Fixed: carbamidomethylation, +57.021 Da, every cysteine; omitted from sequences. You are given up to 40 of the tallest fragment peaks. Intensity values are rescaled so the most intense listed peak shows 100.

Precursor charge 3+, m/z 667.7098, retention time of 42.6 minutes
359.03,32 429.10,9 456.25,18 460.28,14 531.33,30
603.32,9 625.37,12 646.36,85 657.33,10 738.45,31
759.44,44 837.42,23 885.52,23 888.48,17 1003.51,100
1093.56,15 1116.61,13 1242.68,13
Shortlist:
#1 VNKPSVIFIDEIDALATR, 0.99
Modifications: none; Chemical formula: C90H149N23O28; Error: +6.7 ppm; Stretches of unproven order: V1-V6, L15-R18
Fragment assignments: 460.28 -> y4, 531.33 -> y5, 625.37 -> b6, 646.36 -> y6, 738.45 -> b7, 759.44 -> y7, 885.52 -> b8, 888.48 -> y8, 1003.51 -> y9, 1116.61 -> y10, 1242.68 -> b11

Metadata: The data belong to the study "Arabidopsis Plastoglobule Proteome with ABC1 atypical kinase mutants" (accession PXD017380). Origin (species): Arabidopsis thaliana. Sample details: strain: Col-0; time: 2.5 weeks growth; medium: soil, 16 hour photoperiod. The enzyme used for digestion was trypsin. Data were collected on Q Exactive.